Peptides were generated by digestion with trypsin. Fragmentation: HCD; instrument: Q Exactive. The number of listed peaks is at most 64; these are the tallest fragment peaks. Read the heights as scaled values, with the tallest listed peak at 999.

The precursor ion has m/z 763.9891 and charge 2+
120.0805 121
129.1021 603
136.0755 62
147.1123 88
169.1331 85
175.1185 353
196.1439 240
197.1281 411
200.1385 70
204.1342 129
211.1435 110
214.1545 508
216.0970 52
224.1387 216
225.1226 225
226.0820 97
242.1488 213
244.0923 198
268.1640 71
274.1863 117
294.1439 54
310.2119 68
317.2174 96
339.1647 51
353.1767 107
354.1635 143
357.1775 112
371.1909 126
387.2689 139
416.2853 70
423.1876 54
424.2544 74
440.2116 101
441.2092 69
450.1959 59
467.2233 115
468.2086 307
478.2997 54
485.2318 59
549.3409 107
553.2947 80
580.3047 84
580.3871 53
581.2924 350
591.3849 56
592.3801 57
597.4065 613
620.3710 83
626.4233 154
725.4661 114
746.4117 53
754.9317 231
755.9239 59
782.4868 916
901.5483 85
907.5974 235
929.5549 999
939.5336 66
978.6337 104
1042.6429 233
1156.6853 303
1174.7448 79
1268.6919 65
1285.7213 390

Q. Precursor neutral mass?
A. First m/z − 1.00728, then × 2: 1525.964 Da.

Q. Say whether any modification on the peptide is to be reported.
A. Yes, record cyclisation to pyroglutamate on the N-terminus.

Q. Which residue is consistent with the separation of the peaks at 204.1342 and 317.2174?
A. The gap amounts to 113.0832; the matching residue is leucine or isoleucine (L/I) at residue mass 113.0841.

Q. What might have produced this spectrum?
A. (-17.03)-QLKPVAPIAPIVLGK
Est. probability: 99%

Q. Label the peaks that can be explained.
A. {"147.1123": "y1+", "204.1342": "y2+", "317.2174": "y3+", "416.2853": "y4+", "626.4233": "y6+", "907.5974": "y9+", "978.6337": "y10+", "1174.7448": "y12+", "225.1226": "b2+", "549.3409": "b5+", "620.3710": "b6+", "901.5483": "b9+", "129.1021": "y1-H2O+", "197.1281": "a2+", "592.3801": "a6+"}

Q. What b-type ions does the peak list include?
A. b2, b5, b6 and b9.

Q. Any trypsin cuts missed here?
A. None present.